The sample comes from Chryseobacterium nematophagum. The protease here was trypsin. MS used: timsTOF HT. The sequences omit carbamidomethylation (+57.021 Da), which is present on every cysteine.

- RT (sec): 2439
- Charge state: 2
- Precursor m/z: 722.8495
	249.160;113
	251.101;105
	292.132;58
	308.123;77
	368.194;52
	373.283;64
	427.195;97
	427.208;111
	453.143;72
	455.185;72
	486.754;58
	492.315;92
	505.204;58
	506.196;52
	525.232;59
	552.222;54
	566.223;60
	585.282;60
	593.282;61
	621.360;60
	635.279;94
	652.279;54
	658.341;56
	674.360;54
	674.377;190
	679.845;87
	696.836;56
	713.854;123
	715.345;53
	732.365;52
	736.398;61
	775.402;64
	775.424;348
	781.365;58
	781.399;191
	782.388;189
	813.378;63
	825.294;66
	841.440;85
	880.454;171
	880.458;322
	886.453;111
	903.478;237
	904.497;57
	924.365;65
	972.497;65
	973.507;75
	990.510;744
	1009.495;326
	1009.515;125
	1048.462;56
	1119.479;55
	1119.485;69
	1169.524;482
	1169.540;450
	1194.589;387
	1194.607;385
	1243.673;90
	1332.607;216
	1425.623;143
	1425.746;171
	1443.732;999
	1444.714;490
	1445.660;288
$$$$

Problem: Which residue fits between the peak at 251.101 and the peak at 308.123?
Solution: The spacing comes out at 57.022. That corresponds to glycine (G), residue mass 57.021.

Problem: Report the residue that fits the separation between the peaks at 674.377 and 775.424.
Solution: Gap: 101.047 | Match: threonine (T) | Residue mass: 101.048

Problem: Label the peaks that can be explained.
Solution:
251.101 → b2
292.132 → int(GFS)
308.123 → b3
373.283 → y3
427.195 → a4
455.185 → b4
486.754 → y9-H2O²⁺
652.279 → b6-H2O
674.377 → y6
713.854 → p-H2O²⁺
775.424 → y7
886.453 → y8-NH3
903.478 → y8
972.497 → y9-H2O
973.507 → y9-H2O+i
990.510 → y9
1194.607 → y11

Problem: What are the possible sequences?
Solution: SYGFSQTGEDLLK
Confidence: very strong

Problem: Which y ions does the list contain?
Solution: y3, y6, y7, y8, y9 and y11.